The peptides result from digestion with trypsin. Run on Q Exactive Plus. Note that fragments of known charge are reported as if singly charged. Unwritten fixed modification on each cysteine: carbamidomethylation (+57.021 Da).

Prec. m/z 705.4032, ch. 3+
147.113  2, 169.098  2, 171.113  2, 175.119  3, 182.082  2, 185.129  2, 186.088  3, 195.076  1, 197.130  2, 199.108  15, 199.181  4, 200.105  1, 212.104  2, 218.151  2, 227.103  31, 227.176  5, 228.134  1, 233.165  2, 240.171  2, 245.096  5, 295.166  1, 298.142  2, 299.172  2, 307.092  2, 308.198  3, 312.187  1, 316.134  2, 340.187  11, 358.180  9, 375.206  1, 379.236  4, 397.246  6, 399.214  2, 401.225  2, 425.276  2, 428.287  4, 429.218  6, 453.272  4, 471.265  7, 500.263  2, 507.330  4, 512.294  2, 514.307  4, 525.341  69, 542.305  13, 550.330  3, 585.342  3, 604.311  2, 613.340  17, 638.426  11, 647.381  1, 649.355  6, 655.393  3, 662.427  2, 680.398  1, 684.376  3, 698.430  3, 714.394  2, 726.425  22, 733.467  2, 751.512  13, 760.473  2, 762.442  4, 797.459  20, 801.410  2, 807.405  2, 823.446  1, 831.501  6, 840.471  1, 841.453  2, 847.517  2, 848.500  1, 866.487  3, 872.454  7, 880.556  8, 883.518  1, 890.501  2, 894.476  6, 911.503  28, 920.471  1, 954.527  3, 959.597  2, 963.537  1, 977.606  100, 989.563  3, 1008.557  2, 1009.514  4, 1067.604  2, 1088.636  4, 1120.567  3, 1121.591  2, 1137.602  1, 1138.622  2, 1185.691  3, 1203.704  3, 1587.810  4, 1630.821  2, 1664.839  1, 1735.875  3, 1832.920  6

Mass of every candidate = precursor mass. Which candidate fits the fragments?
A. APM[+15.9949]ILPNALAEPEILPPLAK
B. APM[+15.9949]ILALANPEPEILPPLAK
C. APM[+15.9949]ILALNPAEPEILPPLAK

B (APM[+15.9949]ILALANPEPEILPPLAK). Series b and y, matched ions: 14 for A, 19 for B and 17 for C.

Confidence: secure
Peak labels: y1 (147.113), b2 (169.098), int LA (185.129), int AN (186.088), int PE-CO (199.108), int IL-CO (199.181), int NP (212.104), y2 (218.151), int PE (227.103), int IL (227.176), int PM[+15.9949] (245.096), int LAN (299.172), int LPP (308.198), b3 (316.134), int PEI (340.187), int PM[+15.9949]I (358.180), int PPLA (379.236), a4 (401.225), y4 (428.287), b4 (429.218), int PEIL (453.272), int PM[+15.9949]IL (471.265), a5 (514.307), y5 (525.341), b5 (542.305), a6 (585.342), b6 (613.340), y6 (638.426), int PEILPP (647.381), b7-CH4SO (662.427), a7 (698.430), b7 (726.425), b8-CH4SO (733.467), y7 (751.512), b8 (797.459), y8 (880.556), b9-NH3 (894.476), b9 (911.503), y9-H2O (959.597), y9 (977.606), b10 (1008.557), y10-H2O (1088.636), b11-NH3 (1120.567), b11 (1137.602), y11-H2O (1185.691), y11 (1203.704)